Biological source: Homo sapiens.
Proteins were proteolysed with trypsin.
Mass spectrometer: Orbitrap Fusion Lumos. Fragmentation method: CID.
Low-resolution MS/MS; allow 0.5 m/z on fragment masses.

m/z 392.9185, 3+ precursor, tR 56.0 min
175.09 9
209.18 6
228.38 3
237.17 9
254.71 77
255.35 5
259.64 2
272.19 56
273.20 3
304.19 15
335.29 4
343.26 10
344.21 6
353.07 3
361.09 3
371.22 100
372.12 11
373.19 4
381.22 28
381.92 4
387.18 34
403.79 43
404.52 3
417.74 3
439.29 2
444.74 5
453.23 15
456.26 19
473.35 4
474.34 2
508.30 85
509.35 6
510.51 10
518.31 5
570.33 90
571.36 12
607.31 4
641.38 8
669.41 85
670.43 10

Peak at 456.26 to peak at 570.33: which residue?
The difference is 114.07, which corresponds to asparagine (N), residue mass 114.04.

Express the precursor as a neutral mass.
Subtract 1.00728 from the m/z and multiply the result by 3: 1175.734 Da.

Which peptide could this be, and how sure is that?
[TMT6plex]-ILNVHVPR
Reliability: near certain, 99%
Other candidates: none

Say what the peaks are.
- 175.09: y1
- 272.19: y2
- 371.22: y3
- 508.30: y4
- 254.71: y4(2+)
- 607.31: y5
- 304.19: y5(2+)
- 361.09: y6(2+)
- 417.74: y7(2+)
- 343.26: b1
- 456.26: b2
- 570.33: b3
- 669.41: b4
- 335.29: b4(2+)
- 403.79: b5(2+)
- 453.23: b6(2+)
- 387.18: precursor-H2O(3+)
- 372.12: y3+i
- 509.35: y4+i
- 571.36: b3+i
- 670.43: b4+i

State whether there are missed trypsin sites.
None present.

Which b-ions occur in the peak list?
b1, b2, b3, b4, b5 and b6.